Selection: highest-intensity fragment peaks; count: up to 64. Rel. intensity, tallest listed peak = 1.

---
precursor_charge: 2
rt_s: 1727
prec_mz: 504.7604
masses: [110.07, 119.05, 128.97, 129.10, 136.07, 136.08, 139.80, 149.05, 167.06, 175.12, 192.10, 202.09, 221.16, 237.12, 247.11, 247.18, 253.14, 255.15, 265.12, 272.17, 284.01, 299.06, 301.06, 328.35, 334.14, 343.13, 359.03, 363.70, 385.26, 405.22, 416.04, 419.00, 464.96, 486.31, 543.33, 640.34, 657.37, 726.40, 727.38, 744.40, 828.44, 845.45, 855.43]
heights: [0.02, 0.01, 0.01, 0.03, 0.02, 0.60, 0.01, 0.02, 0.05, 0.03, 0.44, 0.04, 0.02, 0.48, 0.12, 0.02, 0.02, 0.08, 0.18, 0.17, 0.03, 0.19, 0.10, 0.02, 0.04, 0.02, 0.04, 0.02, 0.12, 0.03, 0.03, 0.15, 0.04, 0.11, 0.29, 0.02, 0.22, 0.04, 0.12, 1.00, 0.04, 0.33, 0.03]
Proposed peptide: YTSNGTLPR
Reliability: firm
Could also be: none found
Molecular formula: C43H69N13O15 | Matched intensity: 73% | Source protein: Semaphorin-6D (SEMA6D, Q8NFY4) | Residues: 1031-1039 | Observed mass: 1007.506 Da | Stretches of unproven order: none
Ions assigned: y1 (175.12); y2 (272.17); y3 (385.26); y4 (486.31); y5 (543.33); y6 (657.37); y7 (744.40); y8 (845.45); b2 (265.12); y2-NH3 (255.15); y6-NH3 (640.34); y7-H2O (726.40); y7-NH3 (727.38); b2-H2O (247.11); b3-H2O (334.14); a2 (237.12); imm Y (136.08)

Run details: The analysed material came from Homo sapiens. Peptides were fragmented with HCD.